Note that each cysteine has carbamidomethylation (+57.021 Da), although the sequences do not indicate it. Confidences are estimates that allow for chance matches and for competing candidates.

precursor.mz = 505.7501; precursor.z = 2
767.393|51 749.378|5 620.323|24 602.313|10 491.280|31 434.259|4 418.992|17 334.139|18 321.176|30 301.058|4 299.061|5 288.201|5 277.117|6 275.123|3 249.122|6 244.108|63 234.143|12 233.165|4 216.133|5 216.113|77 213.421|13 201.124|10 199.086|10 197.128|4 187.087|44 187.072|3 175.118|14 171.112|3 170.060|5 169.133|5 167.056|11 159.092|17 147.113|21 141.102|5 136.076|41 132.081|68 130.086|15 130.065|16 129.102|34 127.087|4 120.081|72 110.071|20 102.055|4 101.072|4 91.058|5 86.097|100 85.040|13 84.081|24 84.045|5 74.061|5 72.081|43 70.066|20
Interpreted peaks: [(147.113, "y1 +K"), (234.143, "y2 +S"), (321.176, "y3 +S"), (434.259, "y4 +L"), (491.280, "y5 +G"), (620.323, "y6 +E"), (767.393, "y7 +F"), (244.108, "b2 +GW"), (129.102, "y1-H2O"), (130.086, "y1-NH3"), (216.133, "y2-H2O"), (602.313, "y6-H2O"), (749.378, "y7-H2O"), (216.113, "a2"), (171.112, "GL internal"), (187.072, "EG internal"), (201.124, "LS internal"), (249.122, "FE-CO internal"), (277.117, "FE internal"), (334.139, "FEG internal"), (84.045, "Imm-E-H2O"), (84.081, "Imm-K-NH3"), (86.097, "Imm-L/I"), (102.055, "Imm-E"), (120.081, "Imm-F"), (159.092, "Imm-W")]
Best candidate: GWFEGLSSK
Posterior probability: 0.99
Next best: nothing close
PTMs: none | Calculated mass: 1009.4869 Da | Precursor mass error: -1.2 ppm | Bond coverage: 7 of 8 | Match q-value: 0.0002 | Source protein: Protein phosphatase methylesterase 1 (DPMN_116864, A0A9D4KPQ3) | Position in protein: 362-370 | Neutral mass: 1009.486 Da | Order taken from the database: G1-W2

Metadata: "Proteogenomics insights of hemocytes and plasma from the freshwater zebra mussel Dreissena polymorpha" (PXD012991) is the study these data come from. The sample under study is from Dreissena polymorpha. Enzymatic digestion was performed using trypsin. Note that the instrument was Q Exactive.